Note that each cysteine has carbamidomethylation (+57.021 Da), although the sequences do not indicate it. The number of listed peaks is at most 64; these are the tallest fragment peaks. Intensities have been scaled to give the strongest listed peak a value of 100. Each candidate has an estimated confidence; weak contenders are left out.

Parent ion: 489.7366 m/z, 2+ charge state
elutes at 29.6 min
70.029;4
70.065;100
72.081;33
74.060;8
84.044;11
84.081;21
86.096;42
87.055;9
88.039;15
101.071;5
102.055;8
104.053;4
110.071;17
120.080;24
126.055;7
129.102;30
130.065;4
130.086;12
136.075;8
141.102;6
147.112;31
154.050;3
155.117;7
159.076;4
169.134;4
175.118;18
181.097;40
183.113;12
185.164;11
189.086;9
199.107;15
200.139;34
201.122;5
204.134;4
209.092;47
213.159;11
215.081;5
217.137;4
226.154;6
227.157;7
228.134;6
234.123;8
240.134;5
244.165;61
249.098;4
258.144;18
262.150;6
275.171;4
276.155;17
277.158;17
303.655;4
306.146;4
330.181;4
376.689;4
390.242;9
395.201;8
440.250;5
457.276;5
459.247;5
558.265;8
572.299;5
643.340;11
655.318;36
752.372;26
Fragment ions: y1 +R (175.118), y3 +GY (395.201), y4 +Y (558.265), y5 +P (655.318), y6 +P (752.372), y6 2+ (376.689), b2-H2O (209.092), b3-H2O (306.146), a1 (102.055), a2 (199.107), immonium P (70.065), immonium E-H2O (84.044), immonium Y (136.075)
Matches:
* EPPPYGYR	near certain, 99%
Chemical formula: C46H63N11O13
Explained intensity: 32%
Protein: SNW domain-containing protein 1 (SNW1, Q13573)
Protein's organism: Homo sapiens

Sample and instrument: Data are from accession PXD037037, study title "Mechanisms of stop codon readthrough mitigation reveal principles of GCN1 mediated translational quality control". Species listed for the study: Caenorhabditis elegans and Homo sapiens. The sample was digested using trypsin. Acquisition: HCD on Q Exactive HF.